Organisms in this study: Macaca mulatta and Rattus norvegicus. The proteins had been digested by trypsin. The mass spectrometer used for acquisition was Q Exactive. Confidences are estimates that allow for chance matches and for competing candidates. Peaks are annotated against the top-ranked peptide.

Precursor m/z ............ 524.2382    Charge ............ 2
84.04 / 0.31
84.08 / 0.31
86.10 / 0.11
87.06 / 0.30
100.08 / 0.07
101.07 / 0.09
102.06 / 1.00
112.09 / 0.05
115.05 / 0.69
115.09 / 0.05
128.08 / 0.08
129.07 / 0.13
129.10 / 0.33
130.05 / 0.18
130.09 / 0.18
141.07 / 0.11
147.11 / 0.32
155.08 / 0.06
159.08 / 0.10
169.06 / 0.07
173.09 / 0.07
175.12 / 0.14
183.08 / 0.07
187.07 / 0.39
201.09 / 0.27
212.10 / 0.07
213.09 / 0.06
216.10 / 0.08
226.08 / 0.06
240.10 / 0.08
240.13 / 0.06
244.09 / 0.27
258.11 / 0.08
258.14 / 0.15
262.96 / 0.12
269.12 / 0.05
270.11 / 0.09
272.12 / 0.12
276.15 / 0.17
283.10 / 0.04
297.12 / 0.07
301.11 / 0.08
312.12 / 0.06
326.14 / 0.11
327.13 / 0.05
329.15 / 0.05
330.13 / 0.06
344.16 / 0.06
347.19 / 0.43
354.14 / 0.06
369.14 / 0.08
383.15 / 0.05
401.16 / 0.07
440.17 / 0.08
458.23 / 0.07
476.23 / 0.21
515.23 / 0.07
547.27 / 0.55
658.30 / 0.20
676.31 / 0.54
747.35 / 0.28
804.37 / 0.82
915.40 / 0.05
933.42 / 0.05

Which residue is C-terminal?
That is lysine (K).

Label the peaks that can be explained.
ion	m/z
y1	147.11
y2	276.15
y3	347.19
y4	476.23
y5	547.27
y6	676.31
y7	747.35
y8	804.37
y9	933.42
b2	115.05
b3	244.09
b4	301.11
y1-H2O	129.10
y1-NH3	130.09
y2-H2O	258.14
y4-H2O	458.23
y6-H2O	658.30
y9-H2O	915.40
b3-H2O	226.08
b4-H2O	283.10
b5-H2O	354.14
a2	87.06
a3	216.10
precursor-H2O(2+)	515.23
internal GA-CO	101.07
internal GA	129.07
internal GE-CO	159.08
internal GE-H2O	169.06
internal AE-CO	173.09
internal AE-H2O	183.08
internal GE	187.07
internal AE	201.09
internal EGA-H2O	240.10
internal EGA	258.11
internal AEA	272.12
internal EAE-H2O	312.12
internal GAEA	329.15
internal EAE	330.13
internal AEAE	401.16
imm(E-H2O)	84.04
imm(K-NH3)	84.08
imm(E)	102.06

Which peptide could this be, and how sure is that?
GGEGAEAEAEK (0.90)

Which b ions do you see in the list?
b2, b3 and b4.

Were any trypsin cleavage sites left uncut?
No, none.

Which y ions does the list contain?
y1, y2, y3, y4, y5, y6, y7, y8 and y9.

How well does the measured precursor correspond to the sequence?
The computed m/z is 524.2331; the error is therefore +9.7 ppm.